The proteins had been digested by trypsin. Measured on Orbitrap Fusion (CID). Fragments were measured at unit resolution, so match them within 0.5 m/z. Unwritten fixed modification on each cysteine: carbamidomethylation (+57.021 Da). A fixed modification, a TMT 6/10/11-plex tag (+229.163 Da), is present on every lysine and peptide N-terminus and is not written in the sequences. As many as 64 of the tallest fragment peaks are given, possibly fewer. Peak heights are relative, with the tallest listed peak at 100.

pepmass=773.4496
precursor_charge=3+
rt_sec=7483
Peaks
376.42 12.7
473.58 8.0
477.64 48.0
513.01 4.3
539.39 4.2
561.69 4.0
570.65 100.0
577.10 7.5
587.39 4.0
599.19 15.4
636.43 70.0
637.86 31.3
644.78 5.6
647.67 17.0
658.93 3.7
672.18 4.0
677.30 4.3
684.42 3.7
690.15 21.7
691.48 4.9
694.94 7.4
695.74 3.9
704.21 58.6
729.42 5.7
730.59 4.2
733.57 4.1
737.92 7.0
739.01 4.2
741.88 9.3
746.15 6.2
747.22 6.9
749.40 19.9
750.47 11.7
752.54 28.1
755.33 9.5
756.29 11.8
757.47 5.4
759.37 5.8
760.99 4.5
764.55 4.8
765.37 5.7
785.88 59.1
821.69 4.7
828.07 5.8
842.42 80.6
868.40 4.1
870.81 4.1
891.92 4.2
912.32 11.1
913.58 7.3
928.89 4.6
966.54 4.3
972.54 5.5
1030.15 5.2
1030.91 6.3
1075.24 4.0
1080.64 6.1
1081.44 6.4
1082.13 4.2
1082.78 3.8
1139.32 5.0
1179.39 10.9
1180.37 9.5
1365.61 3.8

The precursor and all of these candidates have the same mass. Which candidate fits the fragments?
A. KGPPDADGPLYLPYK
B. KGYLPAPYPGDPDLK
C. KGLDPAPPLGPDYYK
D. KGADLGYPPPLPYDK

Result: A, KGPPDADGPLYLPYK.

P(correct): 99%
Peaks accounted for: [(376.42, "y1"), (477.64, "b5²⁺"), (539.39, "y2"), (570.65, "b7²⁺"), (587.39, "b1"), (599.19, "b8²⁺"), (636.43, "y3"), (647.67, "b9²⁺ or y9²⁺"), (704.21, "b10²⁺"), (749.40, "y4"), (750.47, "y4 M+1"), (785.88, "b11²⁺"), (842.42, "b12²⁺"), (912.32, "y5"), (1365.61, "y10")]